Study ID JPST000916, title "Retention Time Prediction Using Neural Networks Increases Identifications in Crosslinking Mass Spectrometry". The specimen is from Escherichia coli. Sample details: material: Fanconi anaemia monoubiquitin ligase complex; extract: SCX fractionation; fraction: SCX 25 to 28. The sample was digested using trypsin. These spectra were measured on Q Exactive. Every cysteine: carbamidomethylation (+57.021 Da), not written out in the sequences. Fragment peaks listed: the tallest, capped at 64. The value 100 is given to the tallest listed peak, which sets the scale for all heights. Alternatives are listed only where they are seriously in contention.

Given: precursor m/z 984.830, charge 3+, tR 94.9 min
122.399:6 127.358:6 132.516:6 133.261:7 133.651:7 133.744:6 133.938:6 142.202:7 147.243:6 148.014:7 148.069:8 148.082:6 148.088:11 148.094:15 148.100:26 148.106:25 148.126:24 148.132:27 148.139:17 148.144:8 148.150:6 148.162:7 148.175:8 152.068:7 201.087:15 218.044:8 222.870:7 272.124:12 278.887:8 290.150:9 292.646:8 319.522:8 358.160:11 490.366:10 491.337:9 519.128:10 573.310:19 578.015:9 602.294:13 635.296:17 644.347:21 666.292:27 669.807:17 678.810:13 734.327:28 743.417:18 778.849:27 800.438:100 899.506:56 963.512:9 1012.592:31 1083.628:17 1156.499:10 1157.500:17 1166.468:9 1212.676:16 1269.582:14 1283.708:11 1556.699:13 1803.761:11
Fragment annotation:
573.310: y6
644.347: y7 +A
743.417: y8 +V
800.438: y9 +G
899.506: y10 +V
1012.592: y11 +I
1083.628: y12 +A
1212.676: y13 +E
1283.708: y14 +A
963.512: y20^2
666.292: b7
1156.499: b11
1269.582: b12 +L
1556.699: b15 +SEA
602.294: b7-CH4SO
201.087: int. EA
272.124: int. AEA
Putative IDs:
- VGSGAFM(ox)PTYELSEALAEAIVGVANGAGVR	90%
PTMs: oxidation on M7
Intensity explained: 45%
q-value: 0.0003
Protein match: Thymidine phosphorylase (deoA, Q8XB35)
Species: Escherichia coli
Order not fixed by the main ion series: V1-M7, P8-Y10, S13-A15, N25-R30